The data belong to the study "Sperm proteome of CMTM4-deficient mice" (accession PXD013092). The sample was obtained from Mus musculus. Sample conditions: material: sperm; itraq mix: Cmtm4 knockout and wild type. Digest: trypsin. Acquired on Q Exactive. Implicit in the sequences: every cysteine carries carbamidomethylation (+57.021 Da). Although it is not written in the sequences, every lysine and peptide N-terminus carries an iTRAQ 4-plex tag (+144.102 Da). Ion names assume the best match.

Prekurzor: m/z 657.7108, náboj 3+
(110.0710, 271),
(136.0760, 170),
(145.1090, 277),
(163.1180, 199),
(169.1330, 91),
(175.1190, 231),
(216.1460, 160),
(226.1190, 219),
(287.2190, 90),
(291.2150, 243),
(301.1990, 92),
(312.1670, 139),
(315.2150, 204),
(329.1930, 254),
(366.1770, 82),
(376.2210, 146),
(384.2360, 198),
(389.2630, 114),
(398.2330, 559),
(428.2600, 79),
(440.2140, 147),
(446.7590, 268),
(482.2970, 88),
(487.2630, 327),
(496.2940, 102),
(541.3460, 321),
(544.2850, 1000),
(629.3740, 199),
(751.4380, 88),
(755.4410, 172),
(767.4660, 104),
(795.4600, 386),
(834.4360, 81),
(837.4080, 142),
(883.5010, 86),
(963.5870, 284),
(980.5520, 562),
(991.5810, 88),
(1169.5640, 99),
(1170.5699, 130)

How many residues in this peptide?
Its length is 17 residues.

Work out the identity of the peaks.
980.5520: y9 | 398.2330: b6^2+ | 795.4600: b6 | 541.3460: y5 | 963.5870: a8 | 145.1090: cleaved tag | 446.7590: b7^2+ | 329.1930: y3 | 175.1190: y1 | 226.1190: int. QP | 755.4410: y7 | 216.1460: b1 | 440.2140: int. PQVD | 312.1670: y3-NH3 | 767.4660: a6 | 496.2940: b8^2+ | 991.5810: b8 | 883.5010: y8 | 428.2600: y4

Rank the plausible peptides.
{"ARPPTQPVPQVDIVPGR": "99%"}

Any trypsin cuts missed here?
There are none.

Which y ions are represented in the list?
y1, y3, y4, y5, y7, y8 and y9.

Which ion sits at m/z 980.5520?
m/z 980.5520 corresponds to y9, i.e. the last 9 residues (PQVDIVPGR), charge 1+.

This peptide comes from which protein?
Uncharacterized protein C2orf81 homolog (Q9DAQ4), residues 22 to 38 (not unique: other genes encoding it, 1).